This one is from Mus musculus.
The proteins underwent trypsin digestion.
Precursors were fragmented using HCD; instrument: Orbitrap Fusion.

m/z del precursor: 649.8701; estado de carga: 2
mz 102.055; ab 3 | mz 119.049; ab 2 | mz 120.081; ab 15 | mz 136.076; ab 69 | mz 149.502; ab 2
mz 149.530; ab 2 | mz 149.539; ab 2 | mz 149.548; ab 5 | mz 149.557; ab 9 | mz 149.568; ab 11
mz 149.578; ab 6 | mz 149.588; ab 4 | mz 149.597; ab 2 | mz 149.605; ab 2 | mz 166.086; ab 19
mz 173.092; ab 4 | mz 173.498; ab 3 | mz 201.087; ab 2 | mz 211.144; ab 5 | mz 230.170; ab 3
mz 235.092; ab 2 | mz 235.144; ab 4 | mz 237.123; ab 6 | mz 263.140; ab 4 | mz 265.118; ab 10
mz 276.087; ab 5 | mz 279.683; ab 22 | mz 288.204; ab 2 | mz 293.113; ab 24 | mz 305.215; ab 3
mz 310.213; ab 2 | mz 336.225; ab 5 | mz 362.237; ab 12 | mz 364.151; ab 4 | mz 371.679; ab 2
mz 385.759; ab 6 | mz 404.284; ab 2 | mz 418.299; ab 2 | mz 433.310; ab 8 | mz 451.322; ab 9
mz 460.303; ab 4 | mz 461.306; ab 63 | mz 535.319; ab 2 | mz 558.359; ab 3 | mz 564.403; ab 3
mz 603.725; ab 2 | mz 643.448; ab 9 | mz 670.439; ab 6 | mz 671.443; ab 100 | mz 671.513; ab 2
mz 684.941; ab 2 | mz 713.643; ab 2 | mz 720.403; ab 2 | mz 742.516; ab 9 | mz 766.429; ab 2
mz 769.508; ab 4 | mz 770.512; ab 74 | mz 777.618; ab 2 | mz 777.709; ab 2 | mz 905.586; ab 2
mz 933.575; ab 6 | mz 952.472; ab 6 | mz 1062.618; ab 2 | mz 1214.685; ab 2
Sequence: (tmtpro)-GVPLVYEAF
Posterior probability: 0.99
Next best: nothing close
Modifications: a TMTpro tag on the N-terminus
Chemical formula: C57[13C]7H96N10[15N]2O16
Share of listed intensity explained: 76%
Source protein: Phosphoenolpyruvate carboxykinase [GTP], mitochondrial (Pck2, Q8BH04)
Species: Mus musculus
Cleavage: one end was not made by the enzyme
Residues the ladder does not order: none
Fragment assignments: 102.055 imm E | 120.081 imm F | 136.076 imm Y | 166.086 y1 | 173.092 int. EA-CO | 201.087 int. EA | 211.144 int. PL | 235.144 int. VY-CO | 237.123 y2 | 263.140 int. VY | 265.118 int. YE-CO | 293.113 int. YE | 305.215 cleaved tag | 310.213 int. VPL | 362.237 b1 | 364.151 int. YEA | 433.310 a2 | 461.306 b2 | 558.359 b3 | 643.448 a4 | 671.443 b4 | 742.516 a5 | 770.512 b5 | 905.586 a6 | 933.575 b6 | 1062.618 b7